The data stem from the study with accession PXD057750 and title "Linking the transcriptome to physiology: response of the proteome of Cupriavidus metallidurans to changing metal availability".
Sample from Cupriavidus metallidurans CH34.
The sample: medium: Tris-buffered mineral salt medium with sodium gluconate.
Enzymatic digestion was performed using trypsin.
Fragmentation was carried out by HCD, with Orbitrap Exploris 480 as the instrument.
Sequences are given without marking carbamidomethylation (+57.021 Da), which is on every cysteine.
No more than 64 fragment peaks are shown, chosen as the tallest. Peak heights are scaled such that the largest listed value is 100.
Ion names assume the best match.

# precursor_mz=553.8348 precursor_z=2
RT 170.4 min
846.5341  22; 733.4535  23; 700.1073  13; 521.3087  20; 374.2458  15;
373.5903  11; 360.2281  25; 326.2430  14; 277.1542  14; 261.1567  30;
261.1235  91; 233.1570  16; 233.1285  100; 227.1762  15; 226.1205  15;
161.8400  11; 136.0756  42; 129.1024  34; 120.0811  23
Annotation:
| m/z | ion |
|---|---|
| 120.0811 | imm. F |
| 129.1024 | y1-H2O |
| 136.0756 | imm. Y |
| 227.1762 | int II |
| 233.1285 | a2 |
| 261.1235 | b2 |
| 261.1567 | y2 |
| 277.1542 | int YI |
| 326.2430 | int IIV |
| 360.2281 | int IVF |
| 374.2458 | y3 |
| 521.3087 | y4 |
| 733.4535 | y6 |
| 846.5341 | y7 |
Top hit: PYIIVFLNK [99%]
Modified residues: none
Formula: C56H87N11O12
Calculated monoisotopic mass: 1105.6536 Da
Error: +1.3 ppm
Share of listed intensity explained: 88%
Source protein: Elongation factor Tu (tuf1, Q1LI13)
Residues: 129-137
Precursor neutral mass: 1105.655 Da
Specificity: one end was not made by the enzyme